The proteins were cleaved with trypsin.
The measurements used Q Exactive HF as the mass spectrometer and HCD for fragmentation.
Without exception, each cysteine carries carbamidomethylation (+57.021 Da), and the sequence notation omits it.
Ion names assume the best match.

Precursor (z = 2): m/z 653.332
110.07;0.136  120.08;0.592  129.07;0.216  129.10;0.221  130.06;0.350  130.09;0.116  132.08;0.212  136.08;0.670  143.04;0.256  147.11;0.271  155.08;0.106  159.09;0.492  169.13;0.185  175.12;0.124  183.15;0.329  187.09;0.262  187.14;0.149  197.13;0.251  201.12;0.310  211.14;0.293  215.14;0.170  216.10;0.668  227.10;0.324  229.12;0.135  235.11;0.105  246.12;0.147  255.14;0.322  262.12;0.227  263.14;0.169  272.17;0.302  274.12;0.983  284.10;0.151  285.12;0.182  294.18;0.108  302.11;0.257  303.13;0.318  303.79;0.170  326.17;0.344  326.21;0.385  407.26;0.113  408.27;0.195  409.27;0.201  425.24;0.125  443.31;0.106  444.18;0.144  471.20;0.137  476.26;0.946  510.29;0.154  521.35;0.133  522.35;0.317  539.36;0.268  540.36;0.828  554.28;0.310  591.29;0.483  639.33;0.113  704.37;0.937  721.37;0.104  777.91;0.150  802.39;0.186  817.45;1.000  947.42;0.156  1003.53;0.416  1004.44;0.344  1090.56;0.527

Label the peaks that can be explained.
175.12	y1 +R
272.17	y2 +P
476.26	y4 +GF
591.29	y5 +D
704.37	y6 +L
817.45	y7 +L
1003.53	y8 +W
1090.56	y9 +S
216.10	b2 +TN
303.13	b3 +S
255.14	y2-NH3
285.12	b3-H2O
471.20	b4-H2O
120.08	immonium F
159.09	immonium W

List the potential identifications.
- TNSWLLDGFPR, 99%